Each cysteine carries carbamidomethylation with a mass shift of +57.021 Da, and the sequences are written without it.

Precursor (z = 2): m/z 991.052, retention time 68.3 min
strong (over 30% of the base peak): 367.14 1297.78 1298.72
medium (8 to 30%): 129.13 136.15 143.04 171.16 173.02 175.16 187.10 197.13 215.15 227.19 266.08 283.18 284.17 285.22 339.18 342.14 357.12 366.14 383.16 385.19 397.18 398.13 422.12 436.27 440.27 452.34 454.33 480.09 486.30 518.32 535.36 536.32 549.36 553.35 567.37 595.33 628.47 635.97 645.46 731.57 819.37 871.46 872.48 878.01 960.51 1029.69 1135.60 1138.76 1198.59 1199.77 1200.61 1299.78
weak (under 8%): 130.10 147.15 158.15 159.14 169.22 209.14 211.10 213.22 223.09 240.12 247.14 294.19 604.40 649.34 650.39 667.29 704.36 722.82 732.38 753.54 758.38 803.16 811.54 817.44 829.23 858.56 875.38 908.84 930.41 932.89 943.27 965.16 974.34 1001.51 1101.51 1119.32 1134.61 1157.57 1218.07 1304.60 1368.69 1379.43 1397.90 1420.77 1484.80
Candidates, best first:
  GILTISVPVTEPEAAAEKR - firm
Mods: none; Matched intensity: 35%; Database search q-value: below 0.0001; Observed mass: 1980.089 Da; Order taken from the database: G1-I2, I5-V7, T10-E11, P12-E13, A14-K18
Ion assignments: 175.16 (y1), 645.46 (y6), 871.46 (y8), 1101.51 (y10), 1200.61 (y11), 1297.78 (y12), 649.34 (y12(2+)), 171.16 (b2), 284.17 (b3), 385.19 (b4), 158.15 (y1-17), 486.30 (y4-17), 367.14 (b4-18), 567.37 (b6-18), 143.04 (a2), 753.54 (a8), 872.48 (y8 iso1), 1298.72 (y12 iso1)

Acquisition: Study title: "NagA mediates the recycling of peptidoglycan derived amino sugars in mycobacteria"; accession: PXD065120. The sample derives from Mycolicibacterium smegmatis. Sample details: material: whole cells; medium: Middlebrook 7H9; time: mid-exponential phase (OD600 0.8); genotype: wild type. Digestion enzyme: trypsin. The instrument in this experiment was Orbitrap Fusion. Expect fragment mass errors of up to 0.5 m/z.